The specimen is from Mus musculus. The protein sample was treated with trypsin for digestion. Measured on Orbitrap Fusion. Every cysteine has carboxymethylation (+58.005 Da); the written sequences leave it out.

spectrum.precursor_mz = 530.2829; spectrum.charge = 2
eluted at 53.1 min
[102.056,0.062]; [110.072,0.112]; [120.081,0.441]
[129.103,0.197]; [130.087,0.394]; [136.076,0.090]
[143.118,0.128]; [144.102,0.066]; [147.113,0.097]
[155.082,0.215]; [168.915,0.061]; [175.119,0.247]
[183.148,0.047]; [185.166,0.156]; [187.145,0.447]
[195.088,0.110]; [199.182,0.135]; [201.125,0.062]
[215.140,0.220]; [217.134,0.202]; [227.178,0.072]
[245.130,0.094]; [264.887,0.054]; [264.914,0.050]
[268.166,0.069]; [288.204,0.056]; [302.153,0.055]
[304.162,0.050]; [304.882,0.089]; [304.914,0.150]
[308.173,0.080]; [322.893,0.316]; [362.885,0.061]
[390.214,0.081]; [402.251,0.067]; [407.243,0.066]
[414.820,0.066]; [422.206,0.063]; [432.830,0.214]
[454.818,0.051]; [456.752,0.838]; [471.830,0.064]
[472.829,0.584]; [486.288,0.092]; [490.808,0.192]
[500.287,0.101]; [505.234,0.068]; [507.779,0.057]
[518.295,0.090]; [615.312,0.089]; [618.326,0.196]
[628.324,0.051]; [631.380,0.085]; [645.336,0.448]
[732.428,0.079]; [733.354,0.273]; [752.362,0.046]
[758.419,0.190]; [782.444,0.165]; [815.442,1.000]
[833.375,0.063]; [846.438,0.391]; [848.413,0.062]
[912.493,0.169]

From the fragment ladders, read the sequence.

Precursor (2+) at m/z 530.2829: neutral mass 1058.551 Da.

From the C-terminus, the y series, with water plus one proton (19.018) as its origin:
y1 175.119: +156.101 = R
y2 288.204: +113.085 = L/I
y3 402.251: +114.047 = N
y5 645.336: +243.085 = a gap that fits D + Q, or E + N, or G + W (order open)
y6 758.419: +113.083 = L/I
y7 815.442: +57.023 = G
y8 912.493: +97.051 = P
Gap between the last y ion and the whole peptide (MH+): 147.07 = F

b series, read from the N-terminus, starting from a proton (1.007):
b2 245.130: +244.123 = a gap that fits F + P, or L/I + M (order open)
b3 302.153: +57.023 = G

The steps fix FPGL{243.085}NLR, where a mass stands for residues that they leave open. Read L as L or I.

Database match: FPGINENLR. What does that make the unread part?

Gap 243.085 -> NE (243.086)
Whole peptide: calculated 1058.551 Da, measured 1058.551.

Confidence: 99%
Assignments:
- y1, 175.119
- y2, 288.204
- y3, 402.251
- y5, 645.336
- y6, 758.419
- y7, 815.442
- y8, 912.493
- y8(2+), 456.752
- b2, 245.130
- b3, 302.153
- a2, 217.134
- PGI internal, 268.166
- E immonium, 102.056
- F immonium, 120.081
Likely co-fragmented peptide: TLLDIDNTR [z=2] - b2 215.140, y3 390.214, y5 618.326, y6 733.354, y7 846.438